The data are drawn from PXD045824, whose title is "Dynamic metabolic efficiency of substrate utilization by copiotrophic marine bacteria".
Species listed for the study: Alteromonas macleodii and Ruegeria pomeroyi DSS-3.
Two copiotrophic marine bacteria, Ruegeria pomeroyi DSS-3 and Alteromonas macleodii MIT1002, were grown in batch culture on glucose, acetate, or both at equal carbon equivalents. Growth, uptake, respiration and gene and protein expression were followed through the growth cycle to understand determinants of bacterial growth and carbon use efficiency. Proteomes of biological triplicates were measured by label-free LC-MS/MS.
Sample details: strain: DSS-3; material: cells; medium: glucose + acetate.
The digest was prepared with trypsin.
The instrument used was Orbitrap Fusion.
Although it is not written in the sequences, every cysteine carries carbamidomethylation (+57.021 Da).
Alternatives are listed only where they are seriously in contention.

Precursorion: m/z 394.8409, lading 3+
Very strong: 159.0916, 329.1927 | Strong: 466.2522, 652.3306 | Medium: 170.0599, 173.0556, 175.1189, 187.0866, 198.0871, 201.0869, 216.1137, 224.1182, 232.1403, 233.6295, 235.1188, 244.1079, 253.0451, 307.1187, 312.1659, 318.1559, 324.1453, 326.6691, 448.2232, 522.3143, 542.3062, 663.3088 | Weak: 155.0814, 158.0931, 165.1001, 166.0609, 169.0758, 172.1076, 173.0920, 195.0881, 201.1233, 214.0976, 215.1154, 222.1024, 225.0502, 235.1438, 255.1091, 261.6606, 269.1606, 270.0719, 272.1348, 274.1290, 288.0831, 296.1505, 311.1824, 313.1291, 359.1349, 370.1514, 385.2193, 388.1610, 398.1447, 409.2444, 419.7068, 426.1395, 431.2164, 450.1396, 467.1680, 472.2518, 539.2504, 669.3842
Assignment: DGDGWWHPGR
Assignment confidence: 99%
Chemical formula: C53H67N17O15 | Precursor error: +0.5 ppm | From protein: Phenylalanine--tRNA ligase beta subunit (pheT, Q5LMS3) | Position in protein: 637-646 | Taxon: Ruegeria pomeroyi | Order not shown by the fragments: D1-G2
Explained peaks:
m/z 175.1189: y(1)
m/z 232.1403: y(2)
m/z 329.1927: y(3)
m/z 165.1001: y(3)^2+
m/z 466.2522: y(4)
m/z 233.6295: y(4)^2+
m/z 652.3306: y(5)
m/z 326.6691: y(5)^2+
m/z 419.7068: y(6)^2+
m/z 448.2232: y(7)^2+
m/z 173.0556: b(2)
m/z 288.0831: b(3)
m/z 158.0931: y(1)-NH3
m/z 215.1154: y(2)-NH3
m/z 311.1824: y(3)-H2O
m/z 312.1659: y(3)-NH3
m/z 318.1559: y(5)-NH3^2+
m/z 270.0719: b(3)-H2O
m/z 155.0814: internal PG
m/z 216.1137: internal GW-CO
m/z 235.1188: internal HP
m/z 244.1079: internal GW
m/z 296.1505: internal WH-CO
m/z 324.1453: internal WH
m/z 359.1349: internal DGW
m/z 159.0916: Imm-W